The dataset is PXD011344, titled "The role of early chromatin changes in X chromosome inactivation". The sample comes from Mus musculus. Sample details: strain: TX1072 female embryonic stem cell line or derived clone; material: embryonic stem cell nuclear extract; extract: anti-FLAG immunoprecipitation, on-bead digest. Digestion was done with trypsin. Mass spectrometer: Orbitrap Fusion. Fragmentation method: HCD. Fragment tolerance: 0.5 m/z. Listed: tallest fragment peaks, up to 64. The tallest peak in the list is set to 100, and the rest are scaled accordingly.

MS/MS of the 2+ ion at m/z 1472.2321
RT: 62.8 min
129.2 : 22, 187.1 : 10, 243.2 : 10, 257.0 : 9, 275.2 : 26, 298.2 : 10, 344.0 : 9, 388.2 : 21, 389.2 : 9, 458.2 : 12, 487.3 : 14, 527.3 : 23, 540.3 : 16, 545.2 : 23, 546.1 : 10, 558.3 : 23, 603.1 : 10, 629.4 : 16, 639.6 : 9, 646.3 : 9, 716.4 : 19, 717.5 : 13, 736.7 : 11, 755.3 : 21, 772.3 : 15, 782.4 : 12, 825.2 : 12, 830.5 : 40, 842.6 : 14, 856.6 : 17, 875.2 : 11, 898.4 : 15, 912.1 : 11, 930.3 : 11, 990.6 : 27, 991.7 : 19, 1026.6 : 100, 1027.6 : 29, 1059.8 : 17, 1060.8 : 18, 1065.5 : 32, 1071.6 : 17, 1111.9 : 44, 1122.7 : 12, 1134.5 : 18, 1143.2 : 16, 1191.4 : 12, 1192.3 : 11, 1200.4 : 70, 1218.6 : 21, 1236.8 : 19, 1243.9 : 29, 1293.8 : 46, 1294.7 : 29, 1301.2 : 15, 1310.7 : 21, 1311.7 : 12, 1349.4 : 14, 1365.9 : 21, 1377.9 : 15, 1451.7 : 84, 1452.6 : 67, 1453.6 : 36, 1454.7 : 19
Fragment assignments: 275.2 is y2 | 388.2 is y3 | 487.3 is y4 | 558.3 is y5 | 629.4 is y6 | 716.4 is y7 | 830.5 is y8 | 1026.6 is y10 | 1236.8 is y12 | 1293.8 is y13 | 1200.4 is y24++ | 1243.9 is y25++ | 458.2 is b4 | 545.2 is b5 | 755.3 is b7 | 540.3 is y5-H2O | 1122.7 is y11-NH3 | 527.3 is b5-H2O | 187.1 is a2 | 546.1 is b5 isotope | 1027.6 is y10 isotope | 1294.7 is y13 isotope
Leading candidate: TLENSPISSCDTSDAEGPLPVNSAAVLKK, very strong, 99%
Calculated mass: 2942.4543 Da
Bonds covered: 13 of 28
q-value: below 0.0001
Neutral mass: 2942.450 Da
Residues the ladder does not order: T1-N4, P6-I7, S8-E16, P18-L19, P20-V21